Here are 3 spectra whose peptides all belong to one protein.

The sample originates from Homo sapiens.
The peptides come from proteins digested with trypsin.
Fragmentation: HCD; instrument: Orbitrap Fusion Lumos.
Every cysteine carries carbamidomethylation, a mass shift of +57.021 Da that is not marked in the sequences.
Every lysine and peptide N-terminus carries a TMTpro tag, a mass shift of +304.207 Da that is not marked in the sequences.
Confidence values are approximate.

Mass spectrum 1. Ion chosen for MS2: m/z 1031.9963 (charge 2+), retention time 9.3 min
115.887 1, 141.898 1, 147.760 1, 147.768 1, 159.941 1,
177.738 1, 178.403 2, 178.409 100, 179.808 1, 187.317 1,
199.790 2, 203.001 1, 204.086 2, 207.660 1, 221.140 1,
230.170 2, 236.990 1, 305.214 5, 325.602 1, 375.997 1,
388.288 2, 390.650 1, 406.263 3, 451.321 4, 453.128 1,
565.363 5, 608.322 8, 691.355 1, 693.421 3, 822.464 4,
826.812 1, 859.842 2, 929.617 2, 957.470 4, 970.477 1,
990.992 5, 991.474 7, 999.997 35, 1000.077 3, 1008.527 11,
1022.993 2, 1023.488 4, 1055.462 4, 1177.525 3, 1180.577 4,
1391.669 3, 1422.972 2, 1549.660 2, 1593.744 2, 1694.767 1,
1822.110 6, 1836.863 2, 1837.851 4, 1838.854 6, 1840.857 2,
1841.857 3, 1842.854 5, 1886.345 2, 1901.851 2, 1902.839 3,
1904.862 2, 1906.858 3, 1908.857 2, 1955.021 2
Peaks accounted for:
451.321 → y1
565.363 → y2
693.421 → y3
822.464 → y4
1008.527 → y6
1180.577 → y8
406.263 → b1
608.322 → b3
1055.462 → b7
1391.669 → y10-CH4SO
691.355 → b4-CH4SO
1177.525 → b9-CH4SO
999.997 → prec-CH4SO²⁺
1022.993 → prec-H2O²⁺
1023.488 → prec-NH3²⁺
305.214 → cleaved tag
First choice: TSDM[+15.9949]QGDGEEQNK - 99%

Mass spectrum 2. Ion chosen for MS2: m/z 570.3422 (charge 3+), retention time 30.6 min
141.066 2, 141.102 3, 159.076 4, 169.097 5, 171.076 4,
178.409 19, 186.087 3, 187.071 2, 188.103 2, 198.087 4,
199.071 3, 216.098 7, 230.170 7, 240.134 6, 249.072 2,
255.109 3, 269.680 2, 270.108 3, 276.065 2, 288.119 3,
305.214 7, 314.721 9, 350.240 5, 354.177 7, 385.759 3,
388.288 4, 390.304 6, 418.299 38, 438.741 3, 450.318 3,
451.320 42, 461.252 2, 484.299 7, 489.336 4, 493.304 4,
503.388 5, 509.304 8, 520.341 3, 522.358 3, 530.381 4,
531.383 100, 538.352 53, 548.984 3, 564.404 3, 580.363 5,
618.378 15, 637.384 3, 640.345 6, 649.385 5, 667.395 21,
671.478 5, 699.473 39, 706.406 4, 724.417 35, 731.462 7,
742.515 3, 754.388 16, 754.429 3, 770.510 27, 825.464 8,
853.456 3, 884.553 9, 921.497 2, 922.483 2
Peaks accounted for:
451.320 → y1
538.352 → y2
269.680 → y2²⁺
667.395 → y3
724.417 → y4
825.464 → y5
418.299 → b1
531.383 → b2
699.473 → b4
770.510 → b5
884.553 → b6
520.341 → y2-H2O
649.385 → y3-H2O
706.406 → y4-H2O
921.497 → y6-H2O
922.483 → y6-NH3
461.252 → y6-H2O²⁺
390.304 → a1
503.388 → a2
671.478 → a4
742.515 → a5
141.066 → int. TG-H2O
141.102 → int. PA-CO
159.076 → int. TG
169.097 → int. PA
186.087 → int. AN
187.071 → int. GE
188.103 → int. NT-CO
198.087 → int. NT-H2O
216.098 → int. NT
240.134 → int. PAA
270.108 → int. TGE-H2O
288.119 → int. TGE
354.177 → int. PAAN
305.214 → cleaved tag
First choice: LIPAANTGESK - 99%

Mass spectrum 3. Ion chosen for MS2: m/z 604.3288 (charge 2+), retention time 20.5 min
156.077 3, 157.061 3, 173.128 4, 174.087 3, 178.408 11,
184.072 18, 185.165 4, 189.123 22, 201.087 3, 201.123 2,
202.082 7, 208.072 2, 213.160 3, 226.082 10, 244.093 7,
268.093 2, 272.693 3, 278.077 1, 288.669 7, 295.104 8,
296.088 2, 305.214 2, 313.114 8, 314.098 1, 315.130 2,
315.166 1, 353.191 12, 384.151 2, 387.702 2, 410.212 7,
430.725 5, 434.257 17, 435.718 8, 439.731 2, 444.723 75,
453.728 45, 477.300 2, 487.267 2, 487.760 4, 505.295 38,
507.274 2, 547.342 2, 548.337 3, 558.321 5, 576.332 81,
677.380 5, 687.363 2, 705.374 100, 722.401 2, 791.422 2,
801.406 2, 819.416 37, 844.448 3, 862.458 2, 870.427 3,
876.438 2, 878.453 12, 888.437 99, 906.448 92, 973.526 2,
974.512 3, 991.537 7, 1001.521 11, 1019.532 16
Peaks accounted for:
189.123 → y2
434.257 → b1
505.295 → b2
576.332 → b3
705.374 → b4
819.416 → b5
906.448 → b6
1019.532 → b7
558.321 → b3-H2O
687.363 → b4-H2O
801.406 → b5-H2O
888.437 → b6-H2O
1001.521 → b7-H2O
477.300 → a2
548.337 → a3
677.380 → a4
791.422 → a5
878.453 → a6
991.537 → a7
173.128 → int. SL-CO
174.087 → int. NS-CO
184.072 → int. NS-H2O
185.165 → int. LV-CO
201.087 → int. AE
201.123 → int. SL
202.082 → int. NS
213.160 → int. LV
226.082 → int. EN-H2O
244.093 → int. EN
315.130 → int. AEN
315.166 → int. NSL
305.214 → cleaved tag
First choice: EAAENSLVA - 99%

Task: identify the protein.
14-3-3 protein epsilon (YWHAE, P62258).

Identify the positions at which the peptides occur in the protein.
LIPAANTGESK (108-118), EAAENSLVA (143-151), TSDMQGDGEEQNK (232-244).

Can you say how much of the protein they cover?
Together they cover 33 out of 255 residues (13%).